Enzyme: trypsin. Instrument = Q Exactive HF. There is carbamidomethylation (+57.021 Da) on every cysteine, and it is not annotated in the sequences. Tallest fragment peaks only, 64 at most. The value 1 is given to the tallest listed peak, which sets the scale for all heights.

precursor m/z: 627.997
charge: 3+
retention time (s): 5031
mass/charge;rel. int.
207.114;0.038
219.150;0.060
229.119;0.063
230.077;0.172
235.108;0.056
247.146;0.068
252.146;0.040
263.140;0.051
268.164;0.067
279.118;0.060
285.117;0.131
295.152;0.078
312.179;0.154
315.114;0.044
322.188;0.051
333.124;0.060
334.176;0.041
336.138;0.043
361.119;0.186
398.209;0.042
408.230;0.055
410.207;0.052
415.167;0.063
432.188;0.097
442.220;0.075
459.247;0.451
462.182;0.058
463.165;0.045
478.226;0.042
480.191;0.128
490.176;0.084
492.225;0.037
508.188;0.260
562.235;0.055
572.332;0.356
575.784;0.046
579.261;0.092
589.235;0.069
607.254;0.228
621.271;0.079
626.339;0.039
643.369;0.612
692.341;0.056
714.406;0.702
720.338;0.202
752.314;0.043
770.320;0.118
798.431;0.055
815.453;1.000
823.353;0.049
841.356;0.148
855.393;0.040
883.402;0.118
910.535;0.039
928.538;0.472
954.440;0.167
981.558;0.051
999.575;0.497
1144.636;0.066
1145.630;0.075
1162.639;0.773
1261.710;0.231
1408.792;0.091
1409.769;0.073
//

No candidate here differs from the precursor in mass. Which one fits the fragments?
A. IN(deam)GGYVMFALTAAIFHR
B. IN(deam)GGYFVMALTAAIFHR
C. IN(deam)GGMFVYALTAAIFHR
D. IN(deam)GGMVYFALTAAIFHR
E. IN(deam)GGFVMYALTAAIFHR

C fits best.

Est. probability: 98%
Interpreted peaks: [(312.179, "y2 +HR"), (459.247, "y3 +F"), (572.332, "y4 +I"), (643.369, "y5 +A"), (322.188, "y5 2+"), (714.406, "y6 +A"), (815.453, "y7 +T"), (408.230, "y7 2+"), (928.538, "y8 +L"), (999.575, "y9 +A"), (1162.639, "y10 +Y"), (1261.710, "y11 +V"), (229.119, "b2 +IN(deam)"), (621.271, "b6"), (720.338, "b7 +V"), (883.402, "b8 +Y"), (954.440, "b9 +A"), (295.152, "y2-NH3"), (442.220, "y3-NH3"), (626.339, "y5-NH3"), (798.431, "y7-NH3"), (910.535, "y8-H2O"), (981.558, "y9-H2O"), (1144.636, "y10-H2O"), (692.341, "a7"), (207.114, "internal YA-CO"), (219.150, "internal FV-CO"), (230.077, "internal N(deam)GG"), (235.108, "internal YA"), (247.146, "internal FV"), (263.140, "internal VY"), (279.118, "internal MF"), (334.176, "internal VYA"), (336.138, "internal GMF"), (361.119, "internal N(deam)GGM"), (410.207, "internal FVY"), (1145.630, "y10-H2O isotope")]